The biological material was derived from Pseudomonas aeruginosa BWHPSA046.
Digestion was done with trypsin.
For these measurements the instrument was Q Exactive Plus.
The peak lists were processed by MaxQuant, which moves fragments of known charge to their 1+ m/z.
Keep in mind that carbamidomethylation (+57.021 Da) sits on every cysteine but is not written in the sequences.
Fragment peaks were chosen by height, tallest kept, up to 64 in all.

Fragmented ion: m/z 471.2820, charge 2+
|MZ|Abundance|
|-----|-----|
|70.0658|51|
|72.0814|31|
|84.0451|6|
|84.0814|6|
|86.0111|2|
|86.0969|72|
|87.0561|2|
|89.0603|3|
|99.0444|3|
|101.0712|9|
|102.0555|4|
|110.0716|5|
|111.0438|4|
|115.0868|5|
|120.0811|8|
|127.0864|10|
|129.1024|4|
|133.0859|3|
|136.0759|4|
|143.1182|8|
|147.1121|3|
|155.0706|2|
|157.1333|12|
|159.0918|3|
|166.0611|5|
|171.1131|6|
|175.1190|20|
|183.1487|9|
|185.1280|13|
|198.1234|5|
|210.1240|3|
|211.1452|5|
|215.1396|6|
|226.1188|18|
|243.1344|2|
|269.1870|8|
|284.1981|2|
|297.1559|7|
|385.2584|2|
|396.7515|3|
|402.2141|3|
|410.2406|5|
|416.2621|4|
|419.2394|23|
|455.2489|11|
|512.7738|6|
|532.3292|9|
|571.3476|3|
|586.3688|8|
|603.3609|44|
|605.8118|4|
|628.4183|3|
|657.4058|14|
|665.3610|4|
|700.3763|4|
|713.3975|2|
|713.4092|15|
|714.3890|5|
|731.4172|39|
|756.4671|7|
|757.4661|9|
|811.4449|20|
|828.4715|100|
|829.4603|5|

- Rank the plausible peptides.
  LPQALPFR
Chance of being right: 99%
Lower-ranked matches: none close

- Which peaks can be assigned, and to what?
  70.0658: imm. P, 84.0451: imm. Q-NH3, 86.0969: imm. L/I, 101.0712: imm. Q, 120.0811: imm. F, 157.1333: internal AL-CO, 175.1190: y1, 183.1487: a2, 185.1280: internal AL, 198.1234: internal PQ-CO, 211.1452: b2, 226.1188: internal PQ, 297.1559: internal PQA, 402.2141: y3-NH3, 410.2406: b4, 419.2394: y3, 532.3292: y4, 603.3609: y5, 714.3890: y6-NH3, 731.4172: y6, 811.4449: y7-NH3, 828.4715: y7

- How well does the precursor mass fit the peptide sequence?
  The calculated m/z is 471.2820, so the error is 0.0 ppm.

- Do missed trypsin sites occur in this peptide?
  None were missed.